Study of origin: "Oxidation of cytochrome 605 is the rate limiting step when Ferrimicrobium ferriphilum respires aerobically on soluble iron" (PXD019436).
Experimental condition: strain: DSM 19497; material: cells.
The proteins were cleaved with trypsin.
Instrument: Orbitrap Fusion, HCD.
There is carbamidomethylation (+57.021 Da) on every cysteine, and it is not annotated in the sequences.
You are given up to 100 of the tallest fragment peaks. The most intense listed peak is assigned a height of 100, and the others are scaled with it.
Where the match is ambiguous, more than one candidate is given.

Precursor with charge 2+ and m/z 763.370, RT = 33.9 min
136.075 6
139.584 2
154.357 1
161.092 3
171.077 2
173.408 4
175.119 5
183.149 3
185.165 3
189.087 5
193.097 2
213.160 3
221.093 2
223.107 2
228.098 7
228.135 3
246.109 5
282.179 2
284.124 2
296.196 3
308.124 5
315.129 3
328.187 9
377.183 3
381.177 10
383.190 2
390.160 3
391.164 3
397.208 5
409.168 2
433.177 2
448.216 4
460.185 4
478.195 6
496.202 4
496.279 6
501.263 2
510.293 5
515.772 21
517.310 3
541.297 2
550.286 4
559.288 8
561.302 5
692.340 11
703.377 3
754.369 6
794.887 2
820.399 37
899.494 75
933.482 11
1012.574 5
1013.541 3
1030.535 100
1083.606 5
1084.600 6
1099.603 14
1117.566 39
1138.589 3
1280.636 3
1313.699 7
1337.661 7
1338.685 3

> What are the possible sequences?
TSGYSPIGAMLASDR
Match confidence: almost certain, 99%
Could also be: none

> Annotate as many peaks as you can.
y1 175.119 | y3 377.183 | y4 448.216 | y5 561.302 | y6 692.340 | y8 820.399 | y9 933.482 | y10 1030.535 | y10(2+) 515.772 | y11 1117.566 | y11(2+) 559.288 | y12 1280.636 | y13 1337.661 | b2 189.087 | b3 246.109 | b4 409.168 | b5 496.202 | y11-H2O(2+) 550.286 | b2-H2O 171.077 | b3-H2O 228.098 | b4-H2O 391.164 | b5-H2O 478.195 | a2 161.092 | a4 381.177 | prec-H2O(2+) 754.369 | internal GY-CO 193.097 | internal GY 221.093 | internal SGY 308.124 | immonium Y 136.075

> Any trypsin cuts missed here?
No, none.

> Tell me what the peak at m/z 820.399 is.
That peak, m/z 820.399, is y8: the last 8 residues (GAMLASDR), charge 1+.

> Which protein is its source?
L-lysine--8-amino-7-oxononanoate transaminase (bioK1, A0A0D8FYE0), residues 286 to 300.

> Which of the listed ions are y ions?
y1, y3, y4, y5, y6, y8, y9, y10, y11, y12 and y13.